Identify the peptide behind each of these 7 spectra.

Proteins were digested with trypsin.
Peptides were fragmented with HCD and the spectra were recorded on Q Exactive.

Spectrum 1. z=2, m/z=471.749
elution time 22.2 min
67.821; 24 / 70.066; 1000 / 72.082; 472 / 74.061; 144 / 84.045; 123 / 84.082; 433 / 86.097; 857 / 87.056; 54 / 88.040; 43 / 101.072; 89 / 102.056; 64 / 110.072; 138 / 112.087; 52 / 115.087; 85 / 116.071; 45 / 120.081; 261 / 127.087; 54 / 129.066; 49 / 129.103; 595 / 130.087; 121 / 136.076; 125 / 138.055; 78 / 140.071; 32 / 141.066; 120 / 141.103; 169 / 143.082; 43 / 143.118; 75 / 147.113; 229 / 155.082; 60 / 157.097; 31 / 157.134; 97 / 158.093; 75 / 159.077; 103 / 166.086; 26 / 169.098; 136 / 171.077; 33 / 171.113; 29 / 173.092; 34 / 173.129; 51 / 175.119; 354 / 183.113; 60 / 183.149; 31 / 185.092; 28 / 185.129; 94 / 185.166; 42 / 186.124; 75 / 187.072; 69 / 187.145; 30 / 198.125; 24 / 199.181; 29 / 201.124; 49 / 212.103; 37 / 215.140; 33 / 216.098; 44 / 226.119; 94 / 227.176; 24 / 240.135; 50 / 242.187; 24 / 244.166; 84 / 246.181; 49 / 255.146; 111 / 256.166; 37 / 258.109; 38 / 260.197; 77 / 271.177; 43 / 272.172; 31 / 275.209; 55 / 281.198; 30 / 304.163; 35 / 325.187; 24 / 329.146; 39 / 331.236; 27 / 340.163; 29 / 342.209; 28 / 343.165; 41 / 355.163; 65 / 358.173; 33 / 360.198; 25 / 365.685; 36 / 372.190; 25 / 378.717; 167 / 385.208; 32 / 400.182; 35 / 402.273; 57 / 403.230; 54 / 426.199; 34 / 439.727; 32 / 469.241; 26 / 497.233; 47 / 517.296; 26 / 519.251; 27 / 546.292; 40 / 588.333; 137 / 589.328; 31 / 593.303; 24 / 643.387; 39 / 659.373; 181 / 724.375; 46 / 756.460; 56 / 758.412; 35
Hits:
1. ADPAADAALK | 99%
Formula: C40H67N11O15 | Calculated monoisotopic mass: 941.4818 Da | Explained intensity: 47%
Annotation:
70.066	imm. P
86.097	imm. L/I
129.103	y(1)-H2O
84.082	imm. K-NH3
147.113	y(1)
659.373	y(7)
378.717	y(8)++
588.333	y(6)
130.087	y(1)-NH3
159.077	a(2)
260.197	y(2)
187.072	b(2)
355.163	b(4)
402.273	y(4)
240.135	PAA internal
497.233	PAADAA internal
88.040	imm. D
329.146	AADA internal
258.109	AAD internal
256.166	AAL internal
426.199	b(5)
331.236	y(3)
517.296	y(5)
242.187	y(2)-H2O

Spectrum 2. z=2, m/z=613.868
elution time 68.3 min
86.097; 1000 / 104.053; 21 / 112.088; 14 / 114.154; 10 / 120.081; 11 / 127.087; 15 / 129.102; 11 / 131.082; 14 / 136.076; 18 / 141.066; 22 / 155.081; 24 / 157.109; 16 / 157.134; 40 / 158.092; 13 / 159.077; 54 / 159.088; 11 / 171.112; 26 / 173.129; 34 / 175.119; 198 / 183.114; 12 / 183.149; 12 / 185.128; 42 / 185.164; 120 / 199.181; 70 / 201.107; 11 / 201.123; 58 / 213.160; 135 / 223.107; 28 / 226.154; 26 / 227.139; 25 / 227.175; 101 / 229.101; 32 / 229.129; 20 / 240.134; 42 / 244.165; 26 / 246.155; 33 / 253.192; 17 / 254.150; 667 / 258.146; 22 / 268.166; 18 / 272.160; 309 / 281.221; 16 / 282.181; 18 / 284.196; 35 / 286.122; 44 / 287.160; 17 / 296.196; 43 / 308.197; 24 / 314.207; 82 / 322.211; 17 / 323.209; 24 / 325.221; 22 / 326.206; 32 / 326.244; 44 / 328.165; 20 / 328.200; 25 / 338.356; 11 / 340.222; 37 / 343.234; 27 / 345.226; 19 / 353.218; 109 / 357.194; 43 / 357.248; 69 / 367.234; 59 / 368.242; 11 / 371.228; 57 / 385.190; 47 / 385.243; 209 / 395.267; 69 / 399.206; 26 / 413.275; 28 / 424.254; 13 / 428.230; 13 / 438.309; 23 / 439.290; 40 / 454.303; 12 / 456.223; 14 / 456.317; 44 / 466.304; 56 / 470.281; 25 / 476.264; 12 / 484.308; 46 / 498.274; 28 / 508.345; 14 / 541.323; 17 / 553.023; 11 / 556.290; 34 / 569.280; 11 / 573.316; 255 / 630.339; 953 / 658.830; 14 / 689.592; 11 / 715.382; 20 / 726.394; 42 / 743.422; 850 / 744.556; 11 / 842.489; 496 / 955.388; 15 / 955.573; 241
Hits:
1. ASILVLGPMVAR | 99%
Formula: C55H99N15O14S | Calculated monoisotopic mass: 1225.7217 Da | Explained intensity: 85%
Annotation:
86.097	imm. L/I
630.339	y(6)
743.422	y(7)
254.150	b(3)-H2O
842.489	y(8)
272.160	b(3)
573.316	y(5)
955.573	y(9)
385.243	b(4)
175.119	y(1)
213.160	LV internal
185.164	LV-CO internal
227.175	IL internal
314.207	SIL internal
199.181	IL-CO internal
357.248	a(4)
367.234	b(4)-H2O
201.123	SI internal
466.304	b(5)-H2O
159.077	b(2)
385.190	GPMV internal
484.308	b(5)
286.122	GPM internal
456.317	a(5)
326.244	ILV internal
296.196	SIL-H2O internal
726.394	y(7)-NH3
173.129	SI-CO internal
556.290	y(5)-NH3
246.155	y(2)
229.101	PM internal
413.275	SILV internal
399.206	LGPM internal
244.165	a(3)
171.112	LG internal
328.200	y(3)-NH3
155.081	GP internal
141.066	b(2)-H2O
104.053	imm. M
229.129	y(2)-NH3
345.226	y(3)
268.166	LGP internal
157.109	y(1)-H2O
127.087	GP-CO internal
131.082	a(2)
112.088	imm. R-NH3
158.092	y(1)-NH3
183.114	SI-H2O internal
476.264	y(4)
201.107	PM-CO internal

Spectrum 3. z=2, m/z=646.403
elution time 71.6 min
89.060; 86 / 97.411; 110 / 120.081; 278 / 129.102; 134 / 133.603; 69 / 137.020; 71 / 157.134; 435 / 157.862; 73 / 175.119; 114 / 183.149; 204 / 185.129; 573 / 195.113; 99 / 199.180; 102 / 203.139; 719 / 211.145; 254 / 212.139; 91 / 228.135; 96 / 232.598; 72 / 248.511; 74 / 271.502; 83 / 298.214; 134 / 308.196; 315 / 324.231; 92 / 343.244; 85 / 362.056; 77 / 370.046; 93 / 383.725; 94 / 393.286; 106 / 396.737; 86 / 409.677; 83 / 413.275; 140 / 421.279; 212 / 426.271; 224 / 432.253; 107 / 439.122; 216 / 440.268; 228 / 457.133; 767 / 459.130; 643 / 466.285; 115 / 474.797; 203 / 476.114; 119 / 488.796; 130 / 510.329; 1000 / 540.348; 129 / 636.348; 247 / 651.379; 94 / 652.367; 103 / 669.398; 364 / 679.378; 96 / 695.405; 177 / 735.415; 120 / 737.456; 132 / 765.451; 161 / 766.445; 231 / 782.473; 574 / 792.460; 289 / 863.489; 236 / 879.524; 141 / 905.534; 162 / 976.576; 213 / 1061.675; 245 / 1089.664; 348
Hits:
1. LALNKELPPLLA | 99%
Formula: C61H106N14O16 | Calculated monoisotopic mass: 1290.7911 Da | Explained intensity: 53%
Annotation:
510.329	y(5)
203.139	y(2)
782.473	b(7)
185.129	b(2)
157.134	a(2)
669.398	b(6)
1089.664	b(10)
308.196	LPP internal
211.145	LP internal
1061.675	a(10)
440.268	b(8)++
976.576	b(9)
421.279	LPPL internal
183.149	LP-CO internal
765.451	b(7)-NH3
879.524	b(8)
413.275	y(4)
298.214	b(3)
488.796	b(9)++
540.348	b(5)
652.367	b(6)-NH3
195.113	PP internal
228.135	LN internal
651.379	b(6)-H2O

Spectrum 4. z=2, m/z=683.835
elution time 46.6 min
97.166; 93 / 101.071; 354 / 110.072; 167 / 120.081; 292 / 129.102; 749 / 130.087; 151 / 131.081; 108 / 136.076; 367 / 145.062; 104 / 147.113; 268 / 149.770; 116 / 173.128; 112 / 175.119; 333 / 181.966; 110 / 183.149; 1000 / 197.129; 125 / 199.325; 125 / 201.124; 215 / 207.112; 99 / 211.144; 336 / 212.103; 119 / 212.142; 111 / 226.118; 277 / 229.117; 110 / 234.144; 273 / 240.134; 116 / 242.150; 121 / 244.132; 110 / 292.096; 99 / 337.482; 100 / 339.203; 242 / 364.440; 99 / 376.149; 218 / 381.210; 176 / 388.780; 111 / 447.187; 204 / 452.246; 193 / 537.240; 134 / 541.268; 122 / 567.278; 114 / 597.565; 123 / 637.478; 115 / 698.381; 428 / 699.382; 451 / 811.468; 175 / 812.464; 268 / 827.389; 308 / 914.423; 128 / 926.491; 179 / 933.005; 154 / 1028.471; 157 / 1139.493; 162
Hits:
1. PIQNSPYDAFSK | 99%
Formula: C62H91N15O20 | Calculated monoisotopic mass: 1365.6565 Da | Explained intensity: 52%
Annotation:
183.149	a(2)
129.102	y(1)-H2O
136.076	imm. Y
101.071	imm. Q
211.144	b(2)
827.389	y(7)
120.081	imm. F
234.144	y(2)
147.113	y(1)
339.203	b(3)
376.149	PYD internal
447.187	PYDA internal
452.246	y(4)
381.210	y(3)
1139.493	y(10)-NH3
1028.471	y(9)
130.087	y(1)-NH3
914.423	y(8)
567.278	y(5)

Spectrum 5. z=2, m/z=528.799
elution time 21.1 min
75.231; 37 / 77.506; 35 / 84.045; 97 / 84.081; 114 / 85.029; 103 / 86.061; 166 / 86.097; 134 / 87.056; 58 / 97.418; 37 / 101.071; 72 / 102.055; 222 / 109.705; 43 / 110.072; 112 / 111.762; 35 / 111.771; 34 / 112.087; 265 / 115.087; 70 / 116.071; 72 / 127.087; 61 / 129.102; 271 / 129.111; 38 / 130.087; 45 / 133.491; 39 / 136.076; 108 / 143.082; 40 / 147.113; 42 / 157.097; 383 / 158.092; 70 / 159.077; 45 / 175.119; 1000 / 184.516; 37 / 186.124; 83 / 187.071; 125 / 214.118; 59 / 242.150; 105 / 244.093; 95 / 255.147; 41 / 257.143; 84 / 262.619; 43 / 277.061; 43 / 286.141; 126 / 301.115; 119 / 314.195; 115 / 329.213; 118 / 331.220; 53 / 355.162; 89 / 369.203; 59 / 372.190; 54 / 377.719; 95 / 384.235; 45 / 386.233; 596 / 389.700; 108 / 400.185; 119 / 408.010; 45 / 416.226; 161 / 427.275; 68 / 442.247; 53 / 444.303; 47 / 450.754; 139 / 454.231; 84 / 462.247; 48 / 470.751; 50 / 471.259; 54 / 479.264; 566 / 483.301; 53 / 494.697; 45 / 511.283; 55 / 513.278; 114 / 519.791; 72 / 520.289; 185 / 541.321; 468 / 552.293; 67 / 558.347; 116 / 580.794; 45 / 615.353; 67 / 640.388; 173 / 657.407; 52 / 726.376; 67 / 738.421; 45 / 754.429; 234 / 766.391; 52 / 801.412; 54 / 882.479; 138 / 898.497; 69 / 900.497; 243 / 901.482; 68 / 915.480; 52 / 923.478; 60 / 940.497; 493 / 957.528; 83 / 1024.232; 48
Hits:
1. VGENVNIRR | 99%
Formula: C43H77N17O14 | Calculated monoisotopic mass: 1055.5836 Da | Explained intensity: 70%
Annotation:
175.119	y(1)
386.233	y(6)++
479.264	y(8)++
940.497	y(8)-NH3
541.321	y(4)-NH3
157.097	b(2)
129.102	a(2)
112.087	imm. R-NH3
900.497	y(7)
754.429	y(6)-NH3
102.055	imm. E
520.289	precursor-NH3++
640.388	y(5)-NH3
450.754	y(7)++
882.479	b(8)
86.097	imm. L/I
286.141	b(3)
187.071	GE internal
400.185	b(4)
301.115	GEN internal
329.213	y(5)++
558.347	y(4)
314.195	y(2)-NH3
84.045	imm. E-H2O
244.093	EN internal
377.719	y(6)-NH3++
186.124	NV-CO internal
957.528	y(8)
519.791	precursor-H2O++
158.092	y(1)-NH3
427.275	y(3)-NH3
726.376	b(7)
214.118	NV internal
87.056	imm. N
372.190	a(4)
331.220	y(2)
483.301	VNIR internal
470.751	y(8)-NH3++
444.303	y(3)
384.235	NIR internal
159.077	GE-CO internal

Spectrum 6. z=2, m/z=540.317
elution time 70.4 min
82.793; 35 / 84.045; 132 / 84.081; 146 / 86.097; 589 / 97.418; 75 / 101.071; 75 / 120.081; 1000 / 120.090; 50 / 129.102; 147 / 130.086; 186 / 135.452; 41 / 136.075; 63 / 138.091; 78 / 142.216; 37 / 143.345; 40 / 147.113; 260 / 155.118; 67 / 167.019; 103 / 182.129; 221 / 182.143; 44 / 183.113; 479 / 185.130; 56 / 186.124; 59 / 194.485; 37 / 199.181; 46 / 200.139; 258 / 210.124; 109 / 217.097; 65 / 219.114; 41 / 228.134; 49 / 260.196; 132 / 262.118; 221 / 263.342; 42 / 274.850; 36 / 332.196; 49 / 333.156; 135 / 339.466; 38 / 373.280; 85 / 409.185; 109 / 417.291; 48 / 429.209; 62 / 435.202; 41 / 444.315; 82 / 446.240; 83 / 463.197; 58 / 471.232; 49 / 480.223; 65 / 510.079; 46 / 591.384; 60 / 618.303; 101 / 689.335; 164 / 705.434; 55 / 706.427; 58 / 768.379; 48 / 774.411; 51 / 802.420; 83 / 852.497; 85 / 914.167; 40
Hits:
1. QVFNFALLK | 99%
Formula: C53H82N12O12 | Calculated monoisotopic mass: 1078.6175 Da | Explained intensity: 69%
Annotation:
120.081	imm. F
86.097	imm. L/I
147.113	y(1)
200.139	a(2)
262.118	FN internal
130.086	y(1)-NH3
689.335	b(6)-H2O
129.102	y(1)-H2O
84.081	imm. K-NH3
333.156	NFA internal
84.045	imm. Q-NH3
260.196	y(2)
210.124	b(2)-H2O
409.185	FNF internal
618.303	b(5)-H2O
373.280	y(3)
852.497	y(7)
802.420	b(7)-H2O
446.240	NFAL internal
444.315	y(4)
101.071	a(1)
480.223	FNFA internal
591.384	y(5)
185.130	AL internal
705.434	y(6)
228.134	b(2)
332.196	FAL internal
471.232	b(4)-H2O
219.114	FA internal

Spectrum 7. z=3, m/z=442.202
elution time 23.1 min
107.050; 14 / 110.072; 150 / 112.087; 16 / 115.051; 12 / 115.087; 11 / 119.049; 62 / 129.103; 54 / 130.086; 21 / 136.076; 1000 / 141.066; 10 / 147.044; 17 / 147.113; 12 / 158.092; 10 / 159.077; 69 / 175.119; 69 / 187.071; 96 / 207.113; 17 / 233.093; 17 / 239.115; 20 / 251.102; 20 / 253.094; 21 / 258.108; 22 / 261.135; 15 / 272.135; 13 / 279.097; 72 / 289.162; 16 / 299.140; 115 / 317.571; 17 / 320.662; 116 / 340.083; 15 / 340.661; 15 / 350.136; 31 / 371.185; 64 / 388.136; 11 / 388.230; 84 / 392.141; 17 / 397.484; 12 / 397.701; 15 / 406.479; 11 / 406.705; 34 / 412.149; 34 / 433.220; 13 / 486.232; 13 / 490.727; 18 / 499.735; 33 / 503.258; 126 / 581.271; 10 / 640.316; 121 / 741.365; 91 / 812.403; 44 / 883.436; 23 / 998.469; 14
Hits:
1. YYDAATHDVNR | 99%
Formula: C57H81N17O20 | Calculated monoisotopic mass: 1323.5844 Da | Explained intensity: 87%
Annotation:
136.076	imm. Y
110.072	imm. H
503.258	y(4)
640.316	y(5)
320.662	y(5)++
299.140	a(2)
187.071	DA internal
741.365	y(6)
388.230	y(3)
279.097	YD internal
159.077	DA-CO internal
175.119	y(1)
371.185	y(6)++
812.403	y(7)
406.705	y(7)++
499.735	y(9)++
350.136	YDA internal
883.436	y(8)
258.108	DAA internal
253.094	HD internal
239.115	TH internal
251.102	YD-CO internal
490.727	y(9)-H2O++
289.162	y(2)
112.087	imm. R-NH3
397.701	y(7)-H2O++
998.469	y(9)
272.135	y(2)-NH3
486.232	y(4)-NH3
433.220	y(8)-H2O++
581.271	y(10)++
158.092	y(1)-NH3